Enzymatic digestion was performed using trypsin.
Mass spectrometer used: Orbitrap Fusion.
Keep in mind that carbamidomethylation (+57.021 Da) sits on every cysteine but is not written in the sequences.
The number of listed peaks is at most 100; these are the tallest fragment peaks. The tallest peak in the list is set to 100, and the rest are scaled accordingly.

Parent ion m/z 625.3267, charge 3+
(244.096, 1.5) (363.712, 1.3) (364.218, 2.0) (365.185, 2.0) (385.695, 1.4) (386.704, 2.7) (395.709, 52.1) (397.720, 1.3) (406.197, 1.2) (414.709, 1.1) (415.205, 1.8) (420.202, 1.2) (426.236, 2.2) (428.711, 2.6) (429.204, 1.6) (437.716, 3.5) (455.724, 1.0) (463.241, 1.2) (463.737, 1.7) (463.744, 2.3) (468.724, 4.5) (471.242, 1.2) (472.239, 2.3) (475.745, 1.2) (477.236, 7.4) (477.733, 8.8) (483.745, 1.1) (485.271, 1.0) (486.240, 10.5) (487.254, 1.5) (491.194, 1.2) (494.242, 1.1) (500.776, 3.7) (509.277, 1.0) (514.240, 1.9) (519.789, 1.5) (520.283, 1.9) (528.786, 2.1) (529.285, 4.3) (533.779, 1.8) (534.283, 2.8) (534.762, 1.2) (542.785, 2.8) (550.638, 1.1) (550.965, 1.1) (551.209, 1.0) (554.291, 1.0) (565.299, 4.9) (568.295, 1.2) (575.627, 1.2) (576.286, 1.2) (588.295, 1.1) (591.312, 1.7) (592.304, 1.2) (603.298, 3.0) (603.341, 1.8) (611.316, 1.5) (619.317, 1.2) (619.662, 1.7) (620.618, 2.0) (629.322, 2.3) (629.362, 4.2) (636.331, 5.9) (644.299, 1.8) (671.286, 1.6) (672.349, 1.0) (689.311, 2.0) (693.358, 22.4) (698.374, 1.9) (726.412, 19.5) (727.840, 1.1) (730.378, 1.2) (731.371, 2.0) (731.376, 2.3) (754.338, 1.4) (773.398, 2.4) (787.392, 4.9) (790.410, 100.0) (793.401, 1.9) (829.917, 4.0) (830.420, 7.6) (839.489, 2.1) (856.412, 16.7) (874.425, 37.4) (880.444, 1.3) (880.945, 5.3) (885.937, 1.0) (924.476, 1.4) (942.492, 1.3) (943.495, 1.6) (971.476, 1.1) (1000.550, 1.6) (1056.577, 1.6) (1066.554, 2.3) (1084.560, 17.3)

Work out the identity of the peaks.
y3+ = 365.185, y5+ = 565.299, y6+ = 636.331, y7+ = 693.358, y8+ = 790.410, y8++ = 395.709, y10+ = 1000.550, y10++ = 500.776, b6+ = 629.322, b7+ = 730.378, b8+ = 787.392, b9+ = 874.425, b9++ = 437.716, b10+ = 971.476, b10++ = 486.240, b11+ = 1084.560, b11++ = 542.785, b12++ = 591.312, y7-CH4SO+ = 629.362, y8-CH4SO+ = 726.412, y8-CH4SO++ = 363.712, y8-H2O++ = 386.704, b6-H2O+ = 611.316, b9-H2O+ = 856.412, b9-H2O++ = 428.711, b9-NH3++ = 429.204, b10-H2O++ = 477.236, b10-NH3++ = 477.733, b11-H2O+ = 1066.554, b11-H2O++ = 533.779, precursor-H2O+++ = 619.317, internal PGATV = 426.236

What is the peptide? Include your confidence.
{"GKVTDQTGSPLPGATVM(+15.99)AK": "99%"}

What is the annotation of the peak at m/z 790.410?
Ion y8+ is the peak at m/z 790.410: the last 8 residues (PGATVMAK), charge 1+.

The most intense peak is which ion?
The signal at m/z 790.410 is annotated y8+: the last 8 residues (PGATVMAK), charge 1+.